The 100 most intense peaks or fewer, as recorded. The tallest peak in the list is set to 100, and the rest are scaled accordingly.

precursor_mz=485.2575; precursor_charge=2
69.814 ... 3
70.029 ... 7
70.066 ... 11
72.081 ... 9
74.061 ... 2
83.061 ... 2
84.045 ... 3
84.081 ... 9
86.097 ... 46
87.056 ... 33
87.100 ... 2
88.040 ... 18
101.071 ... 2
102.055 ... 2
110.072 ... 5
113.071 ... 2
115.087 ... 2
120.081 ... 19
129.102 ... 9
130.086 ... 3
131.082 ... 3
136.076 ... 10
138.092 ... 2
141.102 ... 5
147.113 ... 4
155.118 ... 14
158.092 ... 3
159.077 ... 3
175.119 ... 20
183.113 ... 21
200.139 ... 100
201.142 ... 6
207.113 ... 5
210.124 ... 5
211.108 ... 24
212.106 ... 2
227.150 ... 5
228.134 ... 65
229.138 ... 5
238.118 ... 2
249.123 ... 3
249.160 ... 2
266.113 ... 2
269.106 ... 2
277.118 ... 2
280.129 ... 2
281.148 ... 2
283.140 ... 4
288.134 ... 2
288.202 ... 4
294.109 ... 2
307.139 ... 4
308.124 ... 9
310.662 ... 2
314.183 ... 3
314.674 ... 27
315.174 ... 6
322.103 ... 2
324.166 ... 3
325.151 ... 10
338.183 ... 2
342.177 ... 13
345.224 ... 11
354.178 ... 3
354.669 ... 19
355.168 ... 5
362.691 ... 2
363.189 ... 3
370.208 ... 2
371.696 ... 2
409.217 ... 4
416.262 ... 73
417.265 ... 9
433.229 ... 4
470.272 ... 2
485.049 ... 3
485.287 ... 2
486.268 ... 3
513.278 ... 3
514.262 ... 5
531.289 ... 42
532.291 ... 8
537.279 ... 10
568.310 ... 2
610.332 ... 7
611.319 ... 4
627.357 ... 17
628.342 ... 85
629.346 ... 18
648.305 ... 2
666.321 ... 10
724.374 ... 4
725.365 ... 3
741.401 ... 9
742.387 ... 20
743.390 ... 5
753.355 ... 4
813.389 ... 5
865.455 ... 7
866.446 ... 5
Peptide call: NLNPN[Deamidated]AGLR
Conf.: very strong, 99%
Mods: deamidation on N5; Formula: C40H68N14O14; From protein: Putative immunoreactive 43 kDa antigen PG32 (PBR_2501, D8DZE1); Position in protein: 51-59; Precursor neutral mass: 968.500 Da; Residues whose order the peaks leave open: N1-L2
Identified fragments:
mz,ion
70.066,P immonium
86.097,L/I immonium
87.056,a1
87.100,L/I immonium isotope
158.092,y1-NH3
175.119,y1
200.139,a2
201.142,a2 isotope
210.124,b2-H2O
211.108,b2-NH3
228.134,b2
229.138,b2 isotope
288.202,y2
314.183,a3
314.674,y6++
315.174,y6++ isotope
324.166,b3-H2O
325.151,b3-NH3
342.177,b3
345.224,y3
371.696,y7++
416.262,y4
417.265,y4 isotope
514.262,y5-NH3
531.289,y5
532.291,y5 isotope
611.319,y6-NH3
628.342,y6
629.346,y6 isotope
742.387,y7
743.390,y7 isotope

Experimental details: Species sampled: Segatella baroniae B14. The sample: strain: B14; material: cells; medium: M2-B. enzyme=trypsin. For these measurements the instrument was Q Exactive HF and fragmentation was done by HCD.